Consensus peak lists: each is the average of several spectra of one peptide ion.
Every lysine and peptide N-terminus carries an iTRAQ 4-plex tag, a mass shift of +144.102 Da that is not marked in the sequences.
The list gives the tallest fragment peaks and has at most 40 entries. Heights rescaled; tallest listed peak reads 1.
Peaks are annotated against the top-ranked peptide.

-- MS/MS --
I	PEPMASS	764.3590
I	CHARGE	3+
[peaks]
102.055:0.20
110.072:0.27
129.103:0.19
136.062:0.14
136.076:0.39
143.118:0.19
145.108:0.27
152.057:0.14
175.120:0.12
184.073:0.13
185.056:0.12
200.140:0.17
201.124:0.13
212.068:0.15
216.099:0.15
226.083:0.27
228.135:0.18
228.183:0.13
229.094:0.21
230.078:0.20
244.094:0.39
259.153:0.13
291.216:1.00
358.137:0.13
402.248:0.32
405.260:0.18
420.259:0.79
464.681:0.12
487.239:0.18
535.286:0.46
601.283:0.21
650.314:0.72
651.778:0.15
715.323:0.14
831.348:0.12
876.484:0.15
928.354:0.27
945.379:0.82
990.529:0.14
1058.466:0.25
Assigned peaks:
  291.22 y(1)
  945.38 b(7)
  420.26 y(2)
  650.31 y(4)
  535.29 y(3)
  244.09 internal-NE
  402.25 y(2)-H2O
  226.08 internal-NE-H2O
  145.11 cleaved tag
  928.35 b(7)-NH3
  1058.47 b(8)
  601.28 b(4)
  229.09 internal-NN
  102.06 E immonium
  230.08 internal-ND
  228.14 internal-IN
  487.24 b(3)
  200.14 internal-IN-CO
  876.48 y(6)
  216.10 internal-NE-CO
  715.32 b(5)
  990.53 y(7)
  358.14 internal-NEN
  259.15 b(1)
Call: NNNNNDDINENIIDDEK
Confidence: 0.99
Chemical formula: C86[13C]6H147N27[15N]2O39
Monoisotopic mass: 2290.0553 Da
Explained intensity: 74%
Order not shown by the fragments: N9-E10

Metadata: The specimen is from Plasmodium falciparum. MS2 fragmentation method: HCD.